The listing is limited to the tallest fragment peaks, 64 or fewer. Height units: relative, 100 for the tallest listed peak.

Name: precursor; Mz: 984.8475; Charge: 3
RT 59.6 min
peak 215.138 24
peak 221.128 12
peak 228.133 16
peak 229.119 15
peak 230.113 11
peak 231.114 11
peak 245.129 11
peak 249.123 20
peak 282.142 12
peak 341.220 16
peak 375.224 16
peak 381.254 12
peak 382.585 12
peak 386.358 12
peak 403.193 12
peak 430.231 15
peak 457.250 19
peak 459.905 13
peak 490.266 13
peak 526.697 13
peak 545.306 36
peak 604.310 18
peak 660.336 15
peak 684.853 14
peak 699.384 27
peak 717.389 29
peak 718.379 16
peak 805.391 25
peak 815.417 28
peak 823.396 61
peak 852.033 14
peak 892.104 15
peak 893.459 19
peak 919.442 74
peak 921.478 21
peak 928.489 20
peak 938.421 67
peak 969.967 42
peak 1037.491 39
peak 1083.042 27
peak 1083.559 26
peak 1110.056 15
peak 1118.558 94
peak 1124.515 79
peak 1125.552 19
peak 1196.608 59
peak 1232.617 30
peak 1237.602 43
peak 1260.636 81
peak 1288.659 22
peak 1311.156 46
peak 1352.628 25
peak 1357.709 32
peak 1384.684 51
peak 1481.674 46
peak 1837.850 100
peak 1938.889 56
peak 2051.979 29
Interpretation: AIFTGAGVALITPMKEDLSVDYDQLER - high
PTMs: none; Calculated monoisotopic mass: 2951.4950 Da; Protein match: 4-hydroxy-tetrahydrodipicolinate synthase (dapA, B0M935); Residues: 4-30; Observed mass: 2951.521 Da; Peptide ends: one end was not made by the enzyme; Order taken from the database: A1-I2, G7-V8, P13-M14, Q24-R27
Peak assignments: 215.138 (internal-IT), 221.128 (internal-FT-CO), 228.133 (internal-AGV), 229.119 (internal-DL), 230.113 (internal-TGA), 231.114 (internal-FT-H2O), 249.123 (internal-FT), 341.220 (internal-GVAL), 403.193 (y6-H2O²⁺), 490.266 (b5), 545.306 (y4), 660.336 (y5), 699.384 (b8-H2O), 717.389 (b8), 805.391 (y13²⁺), 823.396 (y6), 919.442 (y15²⁺), 938.421 (y7), 969.967 (y16²⁺), 1037.491 (y8), 1083.042 (y18²⁺), 1110.056 (y19-NH3²⁺), 1118.558 (y19²⁺), 1124.515 (y9), 1196.608 (y21²⁺), 1237.602 (y10), 1260.636 (y23²⁺), 1311.156 (y24²⁺), 1352.628 (y11), 1384.684 (y25²⁺), 1481.674 (y12), 1837.850 (y15), 1938.889 (y16), 2051.979 (y17)

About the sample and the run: Organisms in this study: Anaerostipes caccae and Pseudoramibacter alactolyticus. Mid-exponential cell pellets lysed by bead beating in deoxycholate/B-PER, TCA precipitation, reduction/alkylation, trypsin digestion, C18 tip cleanup; label-free nanoLC-MS/MS on Q Exactive, C18, positive mode, Top10 DDA. Conditions of this sample: material: cells; time: mid-exponential phase. Digestion protease: trypsin. These are HCD spectra acquired on Q Exactive.